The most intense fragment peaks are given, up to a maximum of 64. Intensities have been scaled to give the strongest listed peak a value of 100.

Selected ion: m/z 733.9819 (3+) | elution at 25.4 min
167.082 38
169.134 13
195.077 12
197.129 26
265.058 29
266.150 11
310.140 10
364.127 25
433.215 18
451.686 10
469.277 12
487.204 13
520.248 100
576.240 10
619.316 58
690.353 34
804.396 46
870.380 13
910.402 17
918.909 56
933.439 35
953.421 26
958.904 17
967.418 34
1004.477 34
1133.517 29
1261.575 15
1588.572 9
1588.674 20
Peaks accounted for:
- y4, 433.22
- y5, 520.25
- y6, 619.32
- y7, 690.35
- y8, 804.40
- y9, 933.44
- y10, 1004.48
- y11, 1133.52
- y12, 1261.58
- y16(2+), 870.38
- y17(2+), 918.91
- b2, 197.13
- b3, 364.13
- y17-17(2+), 910.40
- y18-98(2+), 953.42
- b3-98, 266.15
- a2, 169.13
- int. PS[Phospho], 265.06
- int. PPD, 310.14
- int. PPDEH, 576.24
Interpretation: VPS[Phospho]PPDEHQEAENAVSSGNR, 0.99
PTMs: phosphorylation on S3; Precursor mass error: +0.4 ppm; Intensity explained: 79%; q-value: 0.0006; Protein match: Nucleolar and spindle-associated protein 1 (NUSAP1, Q9BXS6); Location: 133-152; Observed mass: 2198.924 Da

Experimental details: The sample was prepared from Homo sapiens. Sample conditions: strain: U2OS; material: cells; genotype: stable HA-RelA expression; treatment: vehicle (DMSO); dose: 0.1% DMSO; time: 120 min; medium: DMEM with 10% FBS; extract: anti-HA RelA immunoprecipitation, TiO2 phosphopeptide enrichment. Proteins were digested with trypsin. Fragment spectra were generated by HCD and measured on Q Exactive HF.